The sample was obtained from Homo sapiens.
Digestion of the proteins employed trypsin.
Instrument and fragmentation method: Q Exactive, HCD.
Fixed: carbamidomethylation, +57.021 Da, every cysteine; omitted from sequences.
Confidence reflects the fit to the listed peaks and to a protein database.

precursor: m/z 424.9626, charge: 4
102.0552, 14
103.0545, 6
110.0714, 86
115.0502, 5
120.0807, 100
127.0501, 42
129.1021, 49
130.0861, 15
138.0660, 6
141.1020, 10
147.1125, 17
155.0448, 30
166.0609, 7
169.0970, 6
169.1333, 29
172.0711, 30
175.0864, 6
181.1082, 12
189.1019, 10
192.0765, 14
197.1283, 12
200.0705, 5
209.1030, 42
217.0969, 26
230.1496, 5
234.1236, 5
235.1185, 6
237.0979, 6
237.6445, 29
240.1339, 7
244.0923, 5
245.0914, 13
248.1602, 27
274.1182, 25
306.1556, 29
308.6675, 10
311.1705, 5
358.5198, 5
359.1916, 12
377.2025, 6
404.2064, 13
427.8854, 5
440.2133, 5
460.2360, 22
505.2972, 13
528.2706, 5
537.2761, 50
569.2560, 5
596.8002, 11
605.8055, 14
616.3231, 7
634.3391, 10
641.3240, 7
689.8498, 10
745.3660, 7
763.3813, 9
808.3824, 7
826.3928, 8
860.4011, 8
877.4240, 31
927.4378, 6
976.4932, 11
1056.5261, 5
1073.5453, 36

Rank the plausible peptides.
GNFPAHPVNEEKETK
Confidence: 99%
Runners-up: none

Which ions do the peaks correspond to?
102.0552 is imm E, 110.0714 is imm H, 120.0807 is imm F, 129.1021 is y1-H2O, 130.0861 is y1-NH3, 141.1020 is internal PA-CO, 147.1125 is y1, 155.0448 is b2-NH3, 169.0970 is internal PA, 169.1333 is internal PV-CO, 172.0711 is b2, 181.1082 is internal AH-CO, 189.1019 is y3++, 197.1283 is internal PV, 209.1030 is internal AH, 230.1496 is y2-H2O, 235.1185 is internal HP, 244.0923 is internal NE, 248.1602 is y2, 306.1556 is internal PAH, 308.6675 is y5-H2O++, 311.1705 is internal PVN, 358.5198 is y9+++, 359.1916 is y3-H2O, 377.2025 is y3, 404.2064 is y10+++, 427.8854 is y11+++, 440.2133 is internal PVNE, 460.2360 is y12+++, 505.2972 is y4, 528.2706 is y9-H2O++, 537.2761 is y9++, 569.2560 is internal PVNEE, 596.8002 is y10-H2O++, 605.8055 is y10++, 616.3231 is y5-H2O, 634.3391 is y5, 641.3240 is y11++, 689.8498 is y12++, 745.3660 is y6-H2O, 763.3813 is y6, 860.4011 is y7-NH3, 877.4240 is y7, 976.4932 is y8, 1056.5261 is y9-NH3, 1073.5453 is y9

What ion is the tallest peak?
Identity of m/z 120.0807: imm F - the immonium ion of phenylalanine.

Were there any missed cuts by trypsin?
The count is 1, after K12.

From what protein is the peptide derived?
Isoform 4 of Microtubule-associated protein 4 (MAP4, P27816-4), residues 207 to 221.